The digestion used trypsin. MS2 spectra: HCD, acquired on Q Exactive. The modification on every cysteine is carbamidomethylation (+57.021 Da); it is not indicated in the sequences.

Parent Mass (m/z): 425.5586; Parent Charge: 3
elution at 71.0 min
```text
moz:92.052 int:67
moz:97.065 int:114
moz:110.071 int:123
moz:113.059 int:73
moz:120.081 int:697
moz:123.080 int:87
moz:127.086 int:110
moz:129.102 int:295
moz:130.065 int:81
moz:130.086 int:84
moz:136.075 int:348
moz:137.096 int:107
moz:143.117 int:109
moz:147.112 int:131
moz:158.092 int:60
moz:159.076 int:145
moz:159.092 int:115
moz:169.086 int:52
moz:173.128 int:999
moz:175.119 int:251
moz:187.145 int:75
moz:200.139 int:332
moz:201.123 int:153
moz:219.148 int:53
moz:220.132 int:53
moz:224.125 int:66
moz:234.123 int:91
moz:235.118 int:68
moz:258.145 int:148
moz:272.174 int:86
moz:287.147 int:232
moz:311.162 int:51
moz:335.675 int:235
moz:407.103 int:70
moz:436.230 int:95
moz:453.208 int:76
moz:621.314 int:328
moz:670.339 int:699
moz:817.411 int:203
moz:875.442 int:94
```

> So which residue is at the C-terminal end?
R (arginine).

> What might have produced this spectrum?
SLTGVFPHNFR 99%

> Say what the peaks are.
175.12 -> y1+, 436.23 -> y3+, 287.15 -> y4++, 670.34 -> y5+, 335.68 -> y5++, 817.41 -> y6+, 201.12 -> b2+, 158.09 -> y1-NH3+, 173.13 -> a2+, 159.08 -> int TG, 235.12 -> int PH, 258.15 -> int TGV, 110.07 -> immonium H, 120.08 -> immonium F

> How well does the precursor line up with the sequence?
The computed m/z is 425.5595; the error is therefore -2.2 ppm.